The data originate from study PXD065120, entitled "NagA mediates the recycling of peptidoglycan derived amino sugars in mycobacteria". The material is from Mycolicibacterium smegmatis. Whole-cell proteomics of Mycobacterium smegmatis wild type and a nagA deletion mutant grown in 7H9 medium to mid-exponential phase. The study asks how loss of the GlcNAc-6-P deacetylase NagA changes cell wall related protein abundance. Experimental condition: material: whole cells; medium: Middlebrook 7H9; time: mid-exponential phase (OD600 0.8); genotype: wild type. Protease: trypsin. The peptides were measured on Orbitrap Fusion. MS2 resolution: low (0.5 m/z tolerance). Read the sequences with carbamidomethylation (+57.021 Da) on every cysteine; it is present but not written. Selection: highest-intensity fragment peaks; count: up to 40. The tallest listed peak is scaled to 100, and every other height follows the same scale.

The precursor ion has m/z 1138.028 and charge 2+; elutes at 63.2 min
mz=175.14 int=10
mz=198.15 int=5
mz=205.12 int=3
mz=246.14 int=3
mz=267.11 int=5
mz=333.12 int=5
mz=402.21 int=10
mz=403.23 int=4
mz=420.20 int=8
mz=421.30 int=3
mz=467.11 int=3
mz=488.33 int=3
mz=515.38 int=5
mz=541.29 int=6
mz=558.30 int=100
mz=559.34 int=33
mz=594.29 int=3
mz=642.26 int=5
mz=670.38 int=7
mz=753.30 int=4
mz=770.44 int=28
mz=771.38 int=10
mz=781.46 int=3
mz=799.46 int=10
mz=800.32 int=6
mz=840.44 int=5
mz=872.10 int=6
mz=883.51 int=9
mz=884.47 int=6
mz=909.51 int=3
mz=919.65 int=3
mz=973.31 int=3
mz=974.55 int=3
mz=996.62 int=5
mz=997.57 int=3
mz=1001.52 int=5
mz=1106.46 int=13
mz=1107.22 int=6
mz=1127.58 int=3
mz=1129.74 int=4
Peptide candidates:
* GFQSIHESDM(+15.99)MLLPDPNTAR | high
* GFQSIHESDMM(+15.99)LLPDPNTAR | very low
The doubt is over which residue is modified.
Modifications: oxidation on M10; Molecular formula: C96H151N27O33S2; Calculated monoisotopic mass: 2274.0409 Da; Backbone bonds with an ion: 14 of 19; Source protein: Glutamine synthetase (glnA, A0R079); Protein positions: 60-79; Observed mass: 2274.041 Da; Order not fixed by the main ion series: G1-F2, S8-D9, P14-D15, P16-T18
Fragment ions (best match): {"175.14": "y1", "205.12": "b2", "246.14": "y2", "333.12": "b3", "402.21": "b4-H2O", "420.20": "b4", "421.30": "b4 M+1", "515.38": "b5-H2O", "541.29": "y5-NH3", "558.30": "y5", "559.34": "y5 M+1", "670.38": "b6", "770.44": "y7", "781.46": "b7-H2O", "799.46": "b7", "800.32": "b7 M+1", "872.10": "y15²⁺", "883.51": "y8", "884.47": "y8 M+1", "996.62": "y9", "997.57": "y9 M+1", "1001.52": "b9", "1127.58": "y10"}